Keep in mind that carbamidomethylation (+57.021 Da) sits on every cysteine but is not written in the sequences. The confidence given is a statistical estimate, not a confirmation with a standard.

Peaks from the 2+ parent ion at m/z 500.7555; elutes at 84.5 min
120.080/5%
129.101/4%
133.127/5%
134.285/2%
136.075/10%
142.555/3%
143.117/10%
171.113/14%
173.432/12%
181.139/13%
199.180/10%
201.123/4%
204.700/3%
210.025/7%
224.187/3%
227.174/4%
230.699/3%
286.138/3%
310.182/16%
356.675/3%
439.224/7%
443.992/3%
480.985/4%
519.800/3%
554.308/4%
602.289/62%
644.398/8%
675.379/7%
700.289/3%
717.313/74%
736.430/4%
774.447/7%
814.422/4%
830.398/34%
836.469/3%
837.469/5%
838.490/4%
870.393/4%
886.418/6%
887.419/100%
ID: LGLDYEER(+6.02)
Confidence in the match: 99%
Precursor error: -0.4 ppm | Explained intensity: 73% | Cleavages seen: 7 of 7 | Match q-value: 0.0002 | Precursor neutral mass: 999.496 Da | Residues the ladder does not order: none
Marked peaks:
120.080/5% (?)
129.101/4% (?)
133.127/5% (?)
134.285/2% (?)
136.075/10% (Y immonium)
142.555/3% (?)
143.117/10% (a2)
171.113/14% (b2)
173.432/12% (?)
181.139/13% (y1)
199.180/10% (?)
201.123/4% (?)
204.700/3% (?)
210.025/7% (?)
224.187/3% (?)
227.174/4% (?)
230.699/3% (?)
286.138/3% (int(GLD))
310.182/16% (y2)
356.675/3% (?)
439.224/7% (y3)
443.992/3% (?)
480.985/4% (?)
519.800/3% (?)
554.308/4% (?)
602.289/62% (y4)
644.398/8% (?)
675.379/7% (?)
700.289/3% (y5-NH3)
717.313/74% (y5)
736.430/4% (?)
774.447/7% (?)
814.422/4% (?)
830.398/34% (y6)
836.469/3% (?)
837.469/5% (?)
838.490/4% (?)
870.393/4% (y7-NH3)
886.418/6% (?)
887.419/100% (y7)

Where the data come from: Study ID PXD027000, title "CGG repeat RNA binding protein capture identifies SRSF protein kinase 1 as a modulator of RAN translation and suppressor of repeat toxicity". Material from Homo sapiens was analysed. The sample: strain: HEK293T; material: cells; extract: FLAG pull-down of PP7-tagged RNA. Digest: trypsin. Setup: Orbitrap Fusion, HCD.